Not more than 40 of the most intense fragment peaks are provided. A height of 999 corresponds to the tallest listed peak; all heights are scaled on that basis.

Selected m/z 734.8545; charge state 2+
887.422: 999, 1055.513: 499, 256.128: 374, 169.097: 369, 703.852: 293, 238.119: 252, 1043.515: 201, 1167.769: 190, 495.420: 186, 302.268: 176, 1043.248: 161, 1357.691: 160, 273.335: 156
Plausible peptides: {"PASASPAPNANADGTK": "90%"}
Elemental formula: C60H97N19O24
Precursor mass error: -0.6 ppm
Matched intensity: 62%
Bonds covered: 4 of 15
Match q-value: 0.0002
Protein match: BCL-6 corepressor (BCOR, Q6W2J9)
Residues: 567-582
Species: Homo sapiens
Neutral mass: 1467.694 Da
Fragment ions:
887.42  y9
1055.51  y11 +PA
169.10  b2 +PA
256.13  b3 +S
238.12  b3-H2O

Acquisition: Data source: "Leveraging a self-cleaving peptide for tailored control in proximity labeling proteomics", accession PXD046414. The biological source of the sample is Homo sapiens. Conditions of this sample: material: cells; extract: streptavidin pull-down of biotinylated proteins. Digestion enzyme: trypsin. Acquired on Q Exactive HF. Note that fragments of known charge are reported as if singly charged.